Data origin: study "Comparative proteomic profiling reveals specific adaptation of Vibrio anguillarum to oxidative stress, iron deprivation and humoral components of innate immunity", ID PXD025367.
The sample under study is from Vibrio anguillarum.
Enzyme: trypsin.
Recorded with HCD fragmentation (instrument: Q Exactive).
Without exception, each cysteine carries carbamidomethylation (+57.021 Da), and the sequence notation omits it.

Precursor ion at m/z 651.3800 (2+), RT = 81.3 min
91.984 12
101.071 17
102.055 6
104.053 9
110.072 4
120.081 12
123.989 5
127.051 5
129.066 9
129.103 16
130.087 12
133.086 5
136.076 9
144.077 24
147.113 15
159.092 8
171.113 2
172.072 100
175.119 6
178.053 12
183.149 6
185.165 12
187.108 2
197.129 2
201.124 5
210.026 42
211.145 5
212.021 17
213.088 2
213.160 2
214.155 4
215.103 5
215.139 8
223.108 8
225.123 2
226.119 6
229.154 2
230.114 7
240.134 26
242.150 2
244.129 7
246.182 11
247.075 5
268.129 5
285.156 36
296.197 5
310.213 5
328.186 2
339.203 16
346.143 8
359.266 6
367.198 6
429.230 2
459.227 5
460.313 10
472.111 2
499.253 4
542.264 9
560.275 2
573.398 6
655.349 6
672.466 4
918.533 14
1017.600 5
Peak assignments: b1 = 172.072, b2 = 285.156, a1 = 144.077, Imm-Q = 101.071, y1-H2O = 129.103, y1 = 147.113, y8 = 918.533, y1-NH3 = 130.087, internal LV-CO = 185.165, y2 = 246.182, y4 = 460.313, Imm-M = 104.053, internal VDM = 346.143, internal LT = 215.139, b3-NH3 = 367.198, y5 = 573.398, y3 = 359.266, b2-NH3 = 268.129, y9 = 1017.600, internal DM = 247.075, internal VD = 215.103, internal LVDM = 459.227, b4 = 499.253, y6 = 672.466, internal LVD = 328.186, internal LV = 213.160, internal VD-CO = 187.108, internal LT-H2O = 197.129, y2-NH3 = 229.154
Proposed sequence: (+43.01)-QLVDMVLTLVK
Posterior probability: 0.90
Formula: C58H104N14O17S
Precursor error: +2.3 ppm
Explained intensity: 55%
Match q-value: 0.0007
Protein match: Flagellar assembly protein FliH (fliH, A0AAW4ACI8)
Protein positions: 151-161
Organism: Vibrio anguillarum